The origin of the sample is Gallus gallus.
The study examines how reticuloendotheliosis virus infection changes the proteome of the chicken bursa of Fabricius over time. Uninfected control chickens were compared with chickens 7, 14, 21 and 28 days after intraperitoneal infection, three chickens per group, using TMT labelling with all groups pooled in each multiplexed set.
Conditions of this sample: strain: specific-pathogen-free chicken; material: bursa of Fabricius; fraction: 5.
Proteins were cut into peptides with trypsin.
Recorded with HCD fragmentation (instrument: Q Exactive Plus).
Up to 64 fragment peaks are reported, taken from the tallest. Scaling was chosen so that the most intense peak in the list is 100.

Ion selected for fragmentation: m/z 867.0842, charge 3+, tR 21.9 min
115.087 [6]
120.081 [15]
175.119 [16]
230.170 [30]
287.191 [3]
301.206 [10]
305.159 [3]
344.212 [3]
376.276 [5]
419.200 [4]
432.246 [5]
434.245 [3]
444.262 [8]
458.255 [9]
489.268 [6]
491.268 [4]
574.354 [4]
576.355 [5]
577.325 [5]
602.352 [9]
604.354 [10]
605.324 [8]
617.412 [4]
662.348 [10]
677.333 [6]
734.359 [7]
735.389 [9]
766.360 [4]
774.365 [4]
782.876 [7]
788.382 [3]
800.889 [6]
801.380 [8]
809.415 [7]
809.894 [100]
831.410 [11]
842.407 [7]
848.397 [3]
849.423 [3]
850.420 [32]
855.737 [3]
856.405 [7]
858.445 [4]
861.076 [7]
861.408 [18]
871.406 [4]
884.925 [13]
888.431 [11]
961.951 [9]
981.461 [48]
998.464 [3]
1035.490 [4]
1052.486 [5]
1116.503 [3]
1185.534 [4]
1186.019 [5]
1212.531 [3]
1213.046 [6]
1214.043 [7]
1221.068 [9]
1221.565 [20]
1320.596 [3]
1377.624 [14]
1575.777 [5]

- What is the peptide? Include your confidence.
  #1 (tmt)-GGNFGFGDAR(me)GGGGNFGPGPGSNFR (high)

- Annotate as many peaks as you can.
  120.081 immonium F, 175.119 y1, 230.170 intact tag, 287.191 b1, 305.159 y2-NH3, 344.212 b2, 419.200 y3-NH3, 458.255 b3, 577.325 a4, 605.324 b4, 662.348 b5, 677.333 y6, 734.359 y7, 774.365 y16(2+), 782.876 b15(2+), 800.889 y17-H2O(2+), 801.380 y17-NH3(2+), 809.415 b6, 809.894 y17(2+), 831.410 y8, 856.405 b16(2+), 861.076 p-H2O(3+), 861.408 p-NH3(3+), 871.406 y9-NH3, 884.925 b17(2+), 888.431 y9, 961.951 b19(2+), 981.461 b8, 1035.490 y10, 1052.486 b9, 1213.046 b24(2+), 1320.596 y14, 1377.624 y15

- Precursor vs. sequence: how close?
  m/z (calc) = 867.0844; error = -0.3 ppm.

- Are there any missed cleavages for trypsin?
  No, none.

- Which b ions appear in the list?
  b1, b2, b3, b4, b5, b6, b8, b9, b15, b16, b17, b19 and b24.